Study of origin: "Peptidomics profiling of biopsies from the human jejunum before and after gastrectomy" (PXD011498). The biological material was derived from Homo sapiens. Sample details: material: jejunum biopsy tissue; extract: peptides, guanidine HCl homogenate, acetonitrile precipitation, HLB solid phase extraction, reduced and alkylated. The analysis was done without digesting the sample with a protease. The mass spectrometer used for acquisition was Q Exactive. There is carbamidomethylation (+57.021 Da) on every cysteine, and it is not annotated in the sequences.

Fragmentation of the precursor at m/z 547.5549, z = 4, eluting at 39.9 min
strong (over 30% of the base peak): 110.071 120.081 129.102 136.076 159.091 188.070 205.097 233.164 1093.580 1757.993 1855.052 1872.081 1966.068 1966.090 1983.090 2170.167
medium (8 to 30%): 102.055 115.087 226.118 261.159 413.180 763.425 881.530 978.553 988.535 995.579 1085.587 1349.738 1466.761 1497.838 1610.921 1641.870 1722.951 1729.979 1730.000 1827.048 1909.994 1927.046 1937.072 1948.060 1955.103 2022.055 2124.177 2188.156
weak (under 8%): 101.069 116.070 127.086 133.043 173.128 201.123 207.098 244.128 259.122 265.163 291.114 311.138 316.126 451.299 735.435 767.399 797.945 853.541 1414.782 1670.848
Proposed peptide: FLKKHNLNPARKYFPQW
Probability correct: 99%
Calculated mass: 2186.1901 Da
Bond coverage: 9 of 16
Observed mass: 2186.190 Da
Order not shown by the fragments: F1-L2, N6-L7, P9-Y13
Explained peaks: 101.069 imm(Q) | 110.071 imm(H) | 120.081 imm(F) | 136.076 imm(Y) | 159.091 imm(W) | 205.097 y1+ | 226.118 internal-PQ | 233.164 a2+ | 261.159 b2+ | 311.138 internal-YF | 316.126 y2-NH3+ | 413.180 y3-NH3+ | 763.425 internal-PARKYF | 767.399 y12++ | 853.541 a7+ | 881.530 b7+ | 978.553 b8-NH3+ | 995.579 b8+ | 1610.921 b13+ | 1670.848 y13+ | 1730.000 a14+ | 1757.993 b14+ | 1827.048 a15+ | 1855.052 b15+ | 1927.046 y15+ | 1955.103 a16+ | 1966.090 b16-NH3+ | 1983.090 b16+